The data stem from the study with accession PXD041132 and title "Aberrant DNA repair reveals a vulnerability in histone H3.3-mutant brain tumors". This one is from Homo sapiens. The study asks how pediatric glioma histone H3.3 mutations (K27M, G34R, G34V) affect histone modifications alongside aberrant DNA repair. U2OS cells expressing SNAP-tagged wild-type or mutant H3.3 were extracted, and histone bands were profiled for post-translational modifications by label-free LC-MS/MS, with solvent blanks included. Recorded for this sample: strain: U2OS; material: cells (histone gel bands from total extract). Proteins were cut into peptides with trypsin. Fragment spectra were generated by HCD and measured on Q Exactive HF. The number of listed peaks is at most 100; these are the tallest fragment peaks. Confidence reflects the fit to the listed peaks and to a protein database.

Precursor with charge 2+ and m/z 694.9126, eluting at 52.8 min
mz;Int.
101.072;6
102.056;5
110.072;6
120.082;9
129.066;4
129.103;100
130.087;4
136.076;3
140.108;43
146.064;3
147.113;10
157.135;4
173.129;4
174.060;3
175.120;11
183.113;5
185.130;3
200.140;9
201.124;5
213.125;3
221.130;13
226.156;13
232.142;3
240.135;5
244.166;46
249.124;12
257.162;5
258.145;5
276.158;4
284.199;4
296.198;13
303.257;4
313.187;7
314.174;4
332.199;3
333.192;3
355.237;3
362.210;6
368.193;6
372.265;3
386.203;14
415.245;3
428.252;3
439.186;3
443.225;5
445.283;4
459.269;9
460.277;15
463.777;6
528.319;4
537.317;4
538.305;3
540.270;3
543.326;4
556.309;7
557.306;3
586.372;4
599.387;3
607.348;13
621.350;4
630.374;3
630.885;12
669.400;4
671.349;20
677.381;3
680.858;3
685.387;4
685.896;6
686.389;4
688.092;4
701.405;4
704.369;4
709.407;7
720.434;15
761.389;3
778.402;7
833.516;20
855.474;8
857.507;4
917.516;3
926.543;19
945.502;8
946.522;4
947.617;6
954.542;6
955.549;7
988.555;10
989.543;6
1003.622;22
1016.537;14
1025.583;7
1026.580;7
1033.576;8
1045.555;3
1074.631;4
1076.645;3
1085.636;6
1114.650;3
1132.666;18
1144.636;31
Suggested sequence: GAKEGIILFK[Propionyl]EK
How sure: strong, 90%
Alternatives: -
Modifications: propionylation on K10; Precursor mass error: +2.3 ppm; Intensity explained: 39%; Backbone bonds with an ion: 10 of 11; Protein match: Lupus La protein (SSB, P05455); Protein positions: 267-278; Taxon: Homo sapiens; Neutral mass: 1387.811 Da; Order taken from the database: G1-A2
Annotated peaks:
ion	m/z
a2	101.072
immonium E	102.056
immonium F	120.082
b2	129.066
y1-H2O	129.103
y1-NH3	130.087
y1	147.113
b3-NH3	240.135
b3	257.162
y2-H2O	258.145
y2	276.158
int(GII)	284.199
b4-H2O	368.193
b4	386.203
int(KEGI)	428.252
b5	443.225
int(LFK[Propionyl])	445.283
y3	460.277
a6	528.319
b6-H2O	538.305
b6	556.309
y4	607.348
y10^2	630.885
b7	669.400
y5	720.434
y6	833.516
y8	1003.622
y9-H2O	1114.650
y9	1132.666